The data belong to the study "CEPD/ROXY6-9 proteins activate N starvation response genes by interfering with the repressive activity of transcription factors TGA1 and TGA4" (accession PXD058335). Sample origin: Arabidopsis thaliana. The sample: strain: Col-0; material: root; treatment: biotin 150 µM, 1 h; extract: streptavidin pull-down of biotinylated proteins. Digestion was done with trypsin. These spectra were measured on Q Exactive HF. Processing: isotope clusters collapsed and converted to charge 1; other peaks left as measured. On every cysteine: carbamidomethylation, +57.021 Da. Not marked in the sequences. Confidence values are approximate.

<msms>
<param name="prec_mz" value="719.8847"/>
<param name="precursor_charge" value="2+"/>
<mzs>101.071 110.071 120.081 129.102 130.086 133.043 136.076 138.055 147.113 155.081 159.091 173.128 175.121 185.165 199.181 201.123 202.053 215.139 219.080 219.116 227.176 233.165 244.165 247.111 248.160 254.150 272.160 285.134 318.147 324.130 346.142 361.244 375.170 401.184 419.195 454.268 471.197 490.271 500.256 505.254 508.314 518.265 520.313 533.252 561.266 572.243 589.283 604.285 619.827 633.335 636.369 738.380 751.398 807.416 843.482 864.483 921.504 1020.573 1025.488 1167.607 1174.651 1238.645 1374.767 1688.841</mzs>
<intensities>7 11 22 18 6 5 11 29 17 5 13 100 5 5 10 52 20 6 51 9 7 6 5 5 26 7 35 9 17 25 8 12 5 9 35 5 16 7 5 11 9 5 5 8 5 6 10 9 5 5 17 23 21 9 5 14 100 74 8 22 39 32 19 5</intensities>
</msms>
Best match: TVAM[+15.9949]VGLDQFITK, 0.99
Intensity explained: 72%
Bonds covered: 11 of 12
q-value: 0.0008
Observed mass: 1437.755 Da
Order not shown by the fragments: T1-V2
Fragment assignments: imm Q = 101.071, imm F = 120.081, y1-H2O = 129.102, y1-NH3 = 130.086, y1 = 147.113, a2 = 173.128, b2 = 201.123, internal IT = 215.139, internal AM[+15.9949] = 219.080, internal M[+15.9949]V-CO = 219.116, a3 = 244.165, internal M[+15.9949]V = 247.111, y2 = 248.160, b3-H2O = 254.150, b3 = 272.160, internal VAM[+15.9949] = 318.147, y3 = 361.244, internal AM[+15.9949]VG = 375.170, b4-H2O = 401.184, b4 = 419.195, b5-CH4SO = 454.268, a5 = 490.271, b5-H2O = 500.256, y4 = 508.314, b5 = 518.265, y11 2+ = 619.827, y5 = 636.369, y6 = 751.398, y7 = 864.483, y8 = 921.504, y9 = 1020.573, y10 = 1167.607, y11-CH4SO = 1174.651, y11 = 1238.645